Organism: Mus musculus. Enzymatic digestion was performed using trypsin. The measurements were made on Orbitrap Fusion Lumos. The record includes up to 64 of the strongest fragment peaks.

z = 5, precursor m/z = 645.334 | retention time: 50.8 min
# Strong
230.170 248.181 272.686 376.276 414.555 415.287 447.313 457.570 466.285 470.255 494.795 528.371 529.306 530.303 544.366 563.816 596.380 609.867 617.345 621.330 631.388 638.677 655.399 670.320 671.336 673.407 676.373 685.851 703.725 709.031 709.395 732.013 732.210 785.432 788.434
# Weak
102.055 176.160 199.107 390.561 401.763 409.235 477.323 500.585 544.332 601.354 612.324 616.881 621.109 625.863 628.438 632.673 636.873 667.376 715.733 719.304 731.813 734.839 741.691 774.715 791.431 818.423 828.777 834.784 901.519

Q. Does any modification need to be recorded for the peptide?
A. Yes, the peptide carries a TMT 6/10/11-plex tag on the N-terminus, a TMT 6/10/11-plex tag on K1, phosphorylation on S7, phosphorylation on S8, a TMT 6/10/11-plex tag on K13 and a TMT 6/10/11-plex tag on K21.

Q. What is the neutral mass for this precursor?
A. A neutral mass of 3221.634 Da follows from (m/z − 1.00728) × 5.

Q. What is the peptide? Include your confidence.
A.
#1 [TMT6plex]-K[TMT6plex]GSAEGS[Phospho]S[Phospho]DEEGK[TMT6plex]LVIDEPAK[TMT6plex], firm

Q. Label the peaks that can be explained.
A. 102.055 E immonium; 230.170 cleaved tag; 272.686 y3^2+; 376.276 y1; 401.763 b4^2+; 447.313 y2; 466.285 b5^2+; 494.795 b6^2+; 528.371 internal GK[TMT6plex]L; 529.306 b7-H3PO4^2+; 544.332 internal EGK[TMT6plex]; 544.366 y3; 655.399 y4-H2O; 670.320 b9-H3PO4^2+; 673.407 y4; 719.304 b9^2+; 734.839 b10-H3PO4^2+; 741.691 b14^3+; 774.715 b15^3+; 788.434 y5; 901.519 y6

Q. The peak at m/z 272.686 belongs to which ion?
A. m/z: 272.686 | Ion: y3^2+ | Description: the last 3 residues (PAK), charge 2+